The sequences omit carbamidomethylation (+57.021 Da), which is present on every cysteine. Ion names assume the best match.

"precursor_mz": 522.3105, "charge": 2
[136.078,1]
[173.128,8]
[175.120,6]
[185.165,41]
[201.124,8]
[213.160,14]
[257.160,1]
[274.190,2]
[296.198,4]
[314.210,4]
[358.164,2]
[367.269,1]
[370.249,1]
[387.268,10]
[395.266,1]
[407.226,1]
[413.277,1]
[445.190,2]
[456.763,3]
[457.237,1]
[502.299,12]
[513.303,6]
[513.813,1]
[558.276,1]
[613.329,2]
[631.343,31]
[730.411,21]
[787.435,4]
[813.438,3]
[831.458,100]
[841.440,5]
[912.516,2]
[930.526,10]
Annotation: y1 (175.120), y2 (274.190), y3 (387.268), y4 (502.299), y5 (631.343), y6 (730.411), y7 (831.458), y8 (930.526), b2 (213.160), b3 (314.210), b4 (413.277), y2-NH3 (257.160), y3-NH3 (370.249), y5-H2O (613.329), y7-H2O^2 (407.226), y8-H2O (912.516), y8-H2O^2 (456.763), b3-H2O (296.198), b4-H2O (395.266), a2 (185.165), precursor-H2O^2 (513.303), int(VT-CO) (173.128), int(VT) (201.124), int(EDI) (358.164), int(TVED) (445.190)
Interpretation: LVTVEDIVR
Assignment confidence: 0.99
Modifications: none; Monoisotopic mass: 1042.6023 Da; Matched intensity: 94%; Cleavages seen: 8 of 8; Protein's organism: Cicer arietinum; Precursor neutral mass: 1042.606 Da

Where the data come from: In terms of species, the sample is from Cicer arietinum. Phosphoproteome study of chickpea seeds across three sequential developmental phases (nutrient synthesis, accumulation and utilization), spanning the photoheterotrophic developing seed to mature and germinating seeds. TiO2-enriched phosphopeptides from each phase were analysed in triplicate. Experimental condition: material: seed; extract: TiO2 phosphopeptide enrichment. Proteins were digested with trypsin. These spectra were measured on TripleTOF 6600.